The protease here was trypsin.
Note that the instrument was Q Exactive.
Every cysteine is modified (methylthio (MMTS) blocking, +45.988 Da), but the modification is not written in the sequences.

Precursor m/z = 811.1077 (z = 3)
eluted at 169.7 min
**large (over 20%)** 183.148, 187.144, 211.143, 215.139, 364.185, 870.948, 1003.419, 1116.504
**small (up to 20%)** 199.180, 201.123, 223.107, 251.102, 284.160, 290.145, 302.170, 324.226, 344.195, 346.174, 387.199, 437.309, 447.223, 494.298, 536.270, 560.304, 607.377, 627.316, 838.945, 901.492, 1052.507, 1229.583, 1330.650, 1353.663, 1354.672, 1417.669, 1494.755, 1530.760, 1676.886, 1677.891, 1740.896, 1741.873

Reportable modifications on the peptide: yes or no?
Yes. Present: oxidation on M15.

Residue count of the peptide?
21 amino acid residues.

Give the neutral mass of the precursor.
The m/z less the proton mass (1.00728), all multiplied by 3, is 2430.301 Da.

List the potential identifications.
TLSYLLPIISTILNM[Oxidation]DTHVDR, 90%

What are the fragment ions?
a2 (187.144); b2 (215.139); int. LSY (364.185); int. LP (211.143); int. LP-CO (183.148); y9 (1116.504); y15²⁺ (870.948); y8 (1003.419); int. SY (251.102); b3-H2O (284.160); y15 (1740.896); int. LLP (324.226); y12 (1417.669); int. SY-CO (223.107); y15-CH4SO iso1 (1677.891); y11 (1330.650); int. LLPI (437.309); y9-CH4SO (1052.507); int. LS (201.123); y13 (1530.760); int. LSY-H2O (346.174); b3 (302.170); y5 (627.316); y12-CH4SO iso1 (1354.672); y15-CH4SO²⁺ (838.945); b4-H2O (447.223); y12-CH4SO (1353.663); y10 (1229.583); y15-CH4SO (1676.886); y2 (290.145); b5-H2O (560.304)